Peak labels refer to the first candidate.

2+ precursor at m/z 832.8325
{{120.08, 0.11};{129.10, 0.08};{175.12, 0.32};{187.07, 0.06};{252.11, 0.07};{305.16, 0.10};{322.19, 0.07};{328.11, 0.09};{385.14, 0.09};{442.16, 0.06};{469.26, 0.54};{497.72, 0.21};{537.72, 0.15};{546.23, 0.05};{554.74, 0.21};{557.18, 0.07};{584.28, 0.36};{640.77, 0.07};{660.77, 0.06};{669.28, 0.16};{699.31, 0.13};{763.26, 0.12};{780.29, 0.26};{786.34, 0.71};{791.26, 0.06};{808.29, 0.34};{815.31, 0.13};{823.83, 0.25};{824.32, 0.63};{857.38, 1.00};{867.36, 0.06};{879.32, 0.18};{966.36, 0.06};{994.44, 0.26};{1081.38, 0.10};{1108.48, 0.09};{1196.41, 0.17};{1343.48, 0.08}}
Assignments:
- y1 +R, 175.12
- y2 +F, 322.19
- y3 +F, 469.26
- y4 +D, 584.28
- y5 +D, 699.31
- y6 +S, 786.34
- y7 +A, 857.38
- y8 +H, 994.44
- y8++, 497.72
- y9 +N, 1108.48
- y9++, 554.74
- y11++ +GD, 640.77
- y12++ +G, 669.28
- b3 +(pyro)-QSE, 328.11
- b4 +G, 385.14
- b5 +G, 442.16
- b6 +D, 557.18
- b8 +NH, 808.29
- b9 +A, 879.32
- b10 +S, 966.36
- b11 +D, 1081.38
- b12 +D, 1196.41
- b13 +F, 1343.48
- y2-NH3, 305.16
- y9-NH3++, 546.23
- y12-NH3++, 660.77
- b8-NH3, 791.26
- a8, 780.29
- parent-H2O++, 823.83
- parent-NH3++, 824.32
- EG internal, 187.07
- NH internal, 252.11
- Imm-F, 120.08
Proposed peptide: (pyro)-QSEGGDNHASDDFFR
Posterior probability: 99%
Close rivals: none close
Calculated mass: 1663.6499 Da
Matched intensity: 93%
Protein match: 4-aminobutyrate aminotransferase, mitochondrial (ABAT, P80404)
Position in protein: 296-310
Observed mass: 1663.650 Da
Order not shown by the fragments: Q1-E3

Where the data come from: The analysed material came from Homo sapiens. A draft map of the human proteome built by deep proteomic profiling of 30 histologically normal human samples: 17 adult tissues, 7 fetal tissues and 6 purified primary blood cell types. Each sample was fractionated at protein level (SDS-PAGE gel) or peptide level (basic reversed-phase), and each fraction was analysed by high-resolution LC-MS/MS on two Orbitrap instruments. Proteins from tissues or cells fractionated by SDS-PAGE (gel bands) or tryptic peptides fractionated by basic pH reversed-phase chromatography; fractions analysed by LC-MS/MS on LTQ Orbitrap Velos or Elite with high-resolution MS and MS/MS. Recorded for this sample: clinical group: histologically normal; time: fetal; material: liver; extract: basic reversed-phase peptide fractionation; method: basic reversed-phase fractionation, LTQ Orbitrap Elite; fraction: 12. Tandem mass spectra were obtained by HCD.